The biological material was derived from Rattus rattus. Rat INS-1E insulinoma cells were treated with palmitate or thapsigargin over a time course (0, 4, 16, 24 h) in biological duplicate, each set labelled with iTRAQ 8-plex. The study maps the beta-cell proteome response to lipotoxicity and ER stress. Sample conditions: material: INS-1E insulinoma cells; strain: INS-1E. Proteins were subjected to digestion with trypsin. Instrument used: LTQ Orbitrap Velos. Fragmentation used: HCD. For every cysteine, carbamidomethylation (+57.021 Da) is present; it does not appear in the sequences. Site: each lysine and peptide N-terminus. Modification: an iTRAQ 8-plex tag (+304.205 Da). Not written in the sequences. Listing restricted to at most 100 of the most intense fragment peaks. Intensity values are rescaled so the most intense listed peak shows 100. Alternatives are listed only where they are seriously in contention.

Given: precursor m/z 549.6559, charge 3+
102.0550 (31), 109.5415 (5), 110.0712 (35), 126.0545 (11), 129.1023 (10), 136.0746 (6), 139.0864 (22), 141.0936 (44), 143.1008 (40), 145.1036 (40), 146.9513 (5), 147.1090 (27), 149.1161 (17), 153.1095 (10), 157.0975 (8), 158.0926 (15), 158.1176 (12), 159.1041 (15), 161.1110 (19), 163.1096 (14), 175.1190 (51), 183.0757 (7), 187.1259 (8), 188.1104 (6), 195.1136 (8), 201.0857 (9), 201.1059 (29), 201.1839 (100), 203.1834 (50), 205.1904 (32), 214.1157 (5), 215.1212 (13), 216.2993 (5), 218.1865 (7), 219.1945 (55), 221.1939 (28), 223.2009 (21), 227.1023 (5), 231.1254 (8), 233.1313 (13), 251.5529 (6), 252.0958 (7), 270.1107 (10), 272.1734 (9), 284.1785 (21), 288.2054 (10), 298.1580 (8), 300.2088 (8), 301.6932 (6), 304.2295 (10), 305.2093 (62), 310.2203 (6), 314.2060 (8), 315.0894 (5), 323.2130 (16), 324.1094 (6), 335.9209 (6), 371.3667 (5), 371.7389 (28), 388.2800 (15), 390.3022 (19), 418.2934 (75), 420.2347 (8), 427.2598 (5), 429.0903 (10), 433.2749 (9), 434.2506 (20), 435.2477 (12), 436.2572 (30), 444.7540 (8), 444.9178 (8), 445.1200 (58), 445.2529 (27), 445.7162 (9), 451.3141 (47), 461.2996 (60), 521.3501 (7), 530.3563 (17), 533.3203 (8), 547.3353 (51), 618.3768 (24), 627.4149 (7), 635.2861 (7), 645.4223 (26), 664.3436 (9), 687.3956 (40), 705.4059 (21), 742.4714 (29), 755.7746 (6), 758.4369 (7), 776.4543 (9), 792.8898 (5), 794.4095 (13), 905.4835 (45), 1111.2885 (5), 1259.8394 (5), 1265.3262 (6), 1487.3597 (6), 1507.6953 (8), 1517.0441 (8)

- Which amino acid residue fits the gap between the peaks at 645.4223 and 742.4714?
  Observed 97.0491, residue mass 97.0528, matched to proline (P).

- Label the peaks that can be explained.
    645.4223 y_3 +PKP
  323.2130 y_3(2+)
  742.4714 y_4 +P
  371.7389 y_4(2+)
  436.2572 y_5(2+) +E
  418.2934 b_1 +I
  547.3353 b_2 +E
  618.3768 b_3 +A
  705.4059 b_4 +S
  905.4835 b_6 +AE
  530.3563 y_2-H2O
  627.4149 y_3-H2O
  427.2598 y_5-H2O(2+)
  687.3956 b_4-H2O
  758.4369 b_5-H2O
  390.3022 a_1
  102.0550 imm E
  305.2093 intact tag

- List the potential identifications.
  IEASAEPPKP [99%]

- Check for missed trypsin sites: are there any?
  Missed sites: 0.

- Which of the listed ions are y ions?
  y3, y4 and y5.

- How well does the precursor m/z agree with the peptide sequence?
  Calculation gives m/z 549.6573, hence an error of -2.5 ppm.